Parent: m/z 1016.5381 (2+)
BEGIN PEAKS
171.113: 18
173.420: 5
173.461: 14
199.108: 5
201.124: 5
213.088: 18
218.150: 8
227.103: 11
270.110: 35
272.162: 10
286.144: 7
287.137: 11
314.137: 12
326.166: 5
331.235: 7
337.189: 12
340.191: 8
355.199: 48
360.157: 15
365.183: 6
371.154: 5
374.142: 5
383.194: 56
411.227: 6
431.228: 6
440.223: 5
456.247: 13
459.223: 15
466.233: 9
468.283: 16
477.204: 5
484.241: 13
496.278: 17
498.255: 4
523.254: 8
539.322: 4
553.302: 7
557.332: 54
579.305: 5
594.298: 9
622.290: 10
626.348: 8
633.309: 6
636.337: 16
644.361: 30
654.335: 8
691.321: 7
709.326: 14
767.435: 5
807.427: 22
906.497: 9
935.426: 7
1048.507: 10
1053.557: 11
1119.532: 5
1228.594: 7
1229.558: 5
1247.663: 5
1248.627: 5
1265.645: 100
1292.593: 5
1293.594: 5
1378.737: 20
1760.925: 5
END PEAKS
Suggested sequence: GITPDGIIPDFVYSPEIAK
Conf.: 99%
Modified residues: none
Elemental formula: C95H146N20O29
Bond coverage: 12 of 18
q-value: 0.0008
Protein match: peptidylprolyl isomerase (HMPREF0397_0661, D5RBS6)
Stretches of unproven order: G1-I2, P4-D5, G6-I7, P9-D10, P15-E16, A18-K19
Peak assignments: 171.11: b2; 199.11: TP internal; 201.12: y2-NH3; 213.09: PD internal; 218.15: y2; 227.10: PE internal; 270.11: PDG internal; 272.16: b3; 314.14: TPD internal; 331.24: y3; 340.19: PEI internal; 360.16: PDF internal; 371.15: TPDG internal; 383.19: PDGI internal; 411.23: PEIA internal; 456.25: a5; 459.22: PDFV internal; 466.23: b5-H2O; 484.24: b5; 496.28: PDGII internal; 523.25: b6-H2O; 539.32: y5-H2O; 557.33: y5; 622.29: PDFVY internal; 626.35: y6-H2O; 636.34: b7-H2O; 644.36: y6; 709.33: PDFVYS internal; 767.44: b8; 807.43: y7; 906.50: y8; 1053.56: y9; 1248.63: y11-NH3; 1265.65: y11; 1378.74: y12; 1760.93: y16

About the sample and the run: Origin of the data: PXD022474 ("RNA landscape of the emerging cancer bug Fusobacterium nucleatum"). The sample comes from Fusobacterium nucleatum subsp. nucleatum ATCC 23726. Sample details: strain: ATCC 23726. Digestion: trypsin. Acquisition details: instrument Orbitrap Fusion, fragmentation HCD.